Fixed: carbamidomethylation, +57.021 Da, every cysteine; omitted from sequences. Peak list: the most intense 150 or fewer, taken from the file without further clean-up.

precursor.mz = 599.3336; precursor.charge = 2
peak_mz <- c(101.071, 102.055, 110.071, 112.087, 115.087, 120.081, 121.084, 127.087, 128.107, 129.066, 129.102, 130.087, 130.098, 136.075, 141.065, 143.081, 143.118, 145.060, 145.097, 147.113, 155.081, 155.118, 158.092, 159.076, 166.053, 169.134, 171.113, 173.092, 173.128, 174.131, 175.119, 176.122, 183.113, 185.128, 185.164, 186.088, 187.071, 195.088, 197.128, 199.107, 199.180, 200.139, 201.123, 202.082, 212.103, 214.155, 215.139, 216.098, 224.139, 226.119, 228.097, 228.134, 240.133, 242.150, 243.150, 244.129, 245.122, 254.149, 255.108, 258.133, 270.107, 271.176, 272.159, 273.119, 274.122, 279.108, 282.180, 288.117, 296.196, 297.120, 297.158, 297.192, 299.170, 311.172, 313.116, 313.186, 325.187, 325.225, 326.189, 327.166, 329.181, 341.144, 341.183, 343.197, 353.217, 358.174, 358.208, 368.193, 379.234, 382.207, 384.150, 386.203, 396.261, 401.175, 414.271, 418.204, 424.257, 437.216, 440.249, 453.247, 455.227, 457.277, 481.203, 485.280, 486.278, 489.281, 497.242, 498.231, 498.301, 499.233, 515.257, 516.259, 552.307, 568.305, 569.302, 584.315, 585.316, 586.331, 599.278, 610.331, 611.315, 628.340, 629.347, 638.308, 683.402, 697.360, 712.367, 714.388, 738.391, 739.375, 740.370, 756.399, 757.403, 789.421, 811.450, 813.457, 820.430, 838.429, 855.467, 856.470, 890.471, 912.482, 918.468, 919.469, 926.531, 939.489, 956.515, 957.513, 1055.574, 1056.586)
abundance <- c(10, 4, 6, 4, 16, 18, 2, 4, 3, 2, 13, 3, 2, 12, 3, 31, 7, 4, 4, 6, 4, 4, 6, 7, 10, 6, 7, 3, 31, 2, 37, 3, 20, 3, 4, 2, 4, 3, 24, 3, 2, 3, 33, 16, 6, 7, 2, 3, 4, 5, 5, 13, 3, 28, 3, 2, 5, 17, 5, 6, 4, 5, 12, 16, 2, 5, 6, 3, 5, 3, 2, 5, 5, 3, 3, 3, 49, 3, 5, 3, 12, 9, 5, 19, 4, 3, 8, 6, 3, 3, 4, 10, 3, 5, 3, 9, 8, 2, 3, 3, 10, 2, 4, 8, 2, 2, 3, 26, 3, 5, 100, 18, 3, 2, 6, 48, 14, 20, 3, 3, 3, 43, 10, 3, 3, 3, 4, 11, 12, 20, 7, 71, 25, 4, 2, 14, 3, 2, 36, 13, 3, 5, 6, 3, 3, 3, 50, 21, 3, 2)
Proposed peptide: AAVTVQLPGGER
Chance of being right: 99%
Mods: none; Calculated mass: 1196.6513 Da; Cleavages seen: 8 of 11; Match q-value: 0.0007; Measured neutral mass: 1196.653 Da; Termini: one end was not made by the enzyme; Order taken from the database: G9-E11
Fragment assignments: 175.119 y1, 418.204 y4, 515.257 y5, 628.340 y6, 756.399 y7, 855.467 y8, 956.515 y9, 1055.574 y10, 143.081 b2, 242.150 b3, 343.197 b4, 683.402 b7, 158.092 y1-NH3, 401.175 y4-NH3, 497.242 y5-H2O, 498.231 y5-NH3, 610.331 y6-H2O, 611.315 y6-NH3, 738.391 y7-H2O, 739.375 y7-NH3, 939.489 y9-NH3, 224.139 b3-H2O, 325.187 b4-H2O, 424.257 b5-H2O, 115.087 a2, 214.155 a3, 127.087 internal-PG-CO, 143.118 internal-AV-CO, 155.081 internal-PG, 159.076 internal-GE-CO, 171.113 internal-AV, 173.128 internal-VT-CO, 183.113 internal-VT-H2O, 187.071 internal-GE, 200.139 internal-VQ-CO, 201.123 internal-VT, 212.103 internal-PGG, 228.134 internal-VQ, 254.149 internal-AVT-H2O, 272.159 internal-AVT, 311.172 internal-TVQ-H2O, 329.181 internal-TVQ, 341.144 internal-PGGE, 101.071 imm Q, 102.055 imm E, 112.087 imm R-NH3, 174.131 internal-VT-CO+i, 176.122 y1+i, 243.150 b3+i, 326.189 b4-H2O+i, 499.233 y5-NH3+i, 516.259 y5+i, 629.347 y6+i, 757.403 y7+i, 856.470 y8+i, 957.513 y9+i, 1056.586 y10+i

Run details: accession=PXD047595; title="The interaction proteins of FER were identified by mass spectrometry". Organism of origin: Arabidopsis thaliana. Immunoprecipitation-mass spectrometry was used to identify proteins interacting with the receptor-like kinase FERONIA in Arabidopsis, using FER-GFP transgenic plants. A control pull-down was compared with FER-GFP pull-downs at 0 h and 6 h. Proteolytic enzyme: trypsin. These are HCD spectra acquired on Q Exactive Plus.